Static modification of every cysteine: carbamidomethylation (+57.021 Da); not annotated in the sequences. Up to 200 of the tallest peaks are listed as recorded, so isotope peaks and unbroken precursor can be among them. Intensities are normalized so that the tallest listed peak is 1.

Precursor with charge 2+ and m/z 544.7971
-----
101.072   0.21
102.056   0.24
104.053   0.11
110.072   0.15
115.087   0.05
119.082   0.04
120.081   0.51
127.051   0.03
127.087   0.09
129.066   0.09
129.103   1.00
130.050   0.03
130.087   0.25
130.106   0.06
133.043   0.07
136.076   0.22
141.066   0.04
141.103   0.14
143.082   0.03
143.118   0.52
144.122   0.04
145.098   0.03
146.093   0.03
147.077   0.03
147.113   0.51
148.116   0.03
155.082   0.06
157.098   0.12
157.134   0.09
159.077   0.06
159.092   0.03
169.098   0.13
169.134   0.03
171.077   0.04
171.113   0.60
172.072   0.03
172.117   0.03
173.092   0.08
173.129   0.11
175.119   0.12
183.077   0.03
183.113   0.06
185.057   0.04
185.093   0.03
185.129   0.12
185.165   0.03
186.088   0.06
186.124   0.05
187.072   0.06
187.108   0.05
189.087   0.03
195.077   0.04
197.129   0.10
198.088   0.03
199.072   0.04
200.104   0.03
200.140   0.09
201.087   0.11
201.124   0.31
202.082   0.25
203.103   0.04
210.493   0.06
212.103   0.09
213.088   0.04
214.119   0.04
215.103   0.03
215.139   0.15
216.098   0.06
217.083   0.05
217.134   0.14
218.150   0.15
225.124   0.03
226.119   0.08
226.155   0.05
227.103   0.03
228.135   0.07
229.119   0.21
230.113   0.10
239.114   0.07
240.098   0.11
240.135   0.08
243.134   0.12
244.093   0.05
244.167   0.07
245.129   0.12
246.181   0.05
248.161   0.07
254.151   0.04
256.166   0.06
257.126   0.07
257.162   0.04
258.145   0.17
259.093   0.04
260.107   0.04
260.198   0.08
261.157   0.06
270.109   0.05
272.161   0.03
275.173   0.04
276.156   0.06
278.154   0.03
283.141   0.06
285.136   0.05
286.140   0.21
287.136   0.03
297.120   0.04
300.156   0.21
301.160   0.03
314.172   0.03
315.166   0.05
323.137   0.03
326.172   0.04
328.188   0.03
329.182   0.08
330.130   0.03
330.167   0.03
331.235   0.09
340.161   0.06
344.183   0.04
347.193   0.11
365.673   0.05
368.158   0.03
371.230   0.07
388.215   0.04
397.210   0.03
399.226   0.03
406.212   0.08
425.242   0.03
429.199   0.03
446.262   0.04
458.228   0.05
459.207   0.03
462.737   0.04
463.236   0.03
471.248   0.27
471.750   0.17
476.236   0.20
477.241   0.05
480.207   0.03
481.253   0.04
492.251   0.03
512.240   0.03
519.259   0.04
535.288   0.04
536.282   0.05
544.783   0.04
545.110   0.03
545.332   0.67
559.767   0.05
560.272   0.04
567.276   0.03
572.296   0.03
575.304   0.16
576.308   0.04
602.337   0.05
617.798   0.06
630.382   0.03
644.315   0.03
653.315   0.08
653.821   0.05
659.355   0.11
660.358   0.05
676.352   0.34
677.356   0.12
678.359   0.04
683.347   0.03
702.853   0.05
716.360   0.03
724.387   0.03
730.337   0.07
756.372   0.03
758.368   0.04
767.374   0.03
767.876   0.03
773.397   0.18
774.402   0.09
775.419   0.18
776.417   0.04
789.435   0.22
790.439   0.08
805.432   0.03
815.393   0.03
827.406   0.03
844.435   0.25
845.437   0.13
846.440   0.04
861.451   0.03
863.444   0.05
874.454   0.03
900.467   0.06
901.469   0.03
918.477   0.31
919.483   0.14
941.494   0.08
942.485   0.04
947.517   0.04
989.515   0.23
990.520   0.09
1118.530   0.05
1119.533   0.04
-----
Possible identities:
1. VAELTVEEAK 0.99
Mods: none
Molecular formula: C47H81N11O18
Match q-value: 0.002
From protein: Purple acid phosphatase (LOC116304904, A0A6P8IWZ3)
Protein positions: 290-299
Neutral mass: 1087.580 Da
Stretches of unproven order: none
Labelled peaks: Imm-E at 102.056, y1-H2O at 129.103, y1-NH3 at 130.087, y1-H2O 13C at 130.106, a2 at 143.118, a2 13C at 144.122, y1 at 147.113, y1 13C at 148.116, b2 at 171.113, b2 13C at 172.117, y2-H2O at 200.140, y2-NH3 at 201.124, y2 at 218.150, a3 at 272.161, b3 at 300.156, b3 13C at 301.160, int. AEL at 314.172, int. ELT-H2O at 326.172, y3-H2O at 329.182, int. EEA at 330.130, y3-NH3 at 330.167, int. ELT at 344.183, y3 at 347.193, int. VEEA at 429.199, y4-H2O at 458.228, y4-NH3 at 459.207, y4 at 476.236, y4 13C at 477.241, p-NH3^2 at 536.282, y5 at 575.304, y5 13C at 576.308, y6 at 676.352, y6 13C at 677.356, y6 13C2 at 678.359, b7-H2O at 724.387, y7 at 789.435, y7 13C at 790.439, y8-H2O at 900.467, y8-H2O 13C at 901.469, y8 at 918.477, y8 13C at 919.483, b9 at 942.485, y9 at 989.515, y9 13C at 990.520

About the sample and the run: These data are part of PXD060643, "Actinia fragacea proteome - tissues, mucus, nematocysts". The origin of the sample is Actinia fragacea. The protein sample was treated with trypsin for digestion. The instrument in this experiment was Q Exactive HF; ions were fragmented by HCD.